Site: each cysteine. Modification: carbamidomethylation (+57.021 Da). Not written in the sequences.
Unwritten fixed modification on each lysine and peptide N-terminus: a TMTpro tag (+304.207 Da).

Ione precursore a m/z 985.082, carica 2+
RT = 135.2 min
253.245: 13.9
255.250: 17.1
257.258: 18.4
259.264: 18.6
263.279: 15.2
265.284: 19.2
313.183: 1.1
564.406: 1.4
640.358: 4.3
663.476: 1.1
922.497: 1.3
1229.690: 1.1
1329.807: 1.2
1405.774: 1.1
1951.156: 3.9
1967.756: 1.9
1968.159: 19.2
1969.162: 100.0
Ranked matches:
- ATYPGQAIAEVLK | probable
Theoretical neutral mass: 1968.1541 Da
Bond coverage: 4 of 12
Order not shown by the fragments: A1-Y3, P4-Q6, A7-E10, L12-K13
Peak labels: y2 = 564.406 | b3 = 640.358 | y3 = 663.476 | b6 = 922.497 | y10 = 1329.807 | b11 = 1405.774 | prec = 1969.162

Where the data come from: Source organism: Cricetulus griseus. Sample details: run type: fraction series; strain: CHO-K1 GS; material: cells; extract: tryptic peptides, high pH reversed-phase fraction; fraction: fraction 3. The peptides come from proteins digested with trypsin. Measured on timsTOF Pro.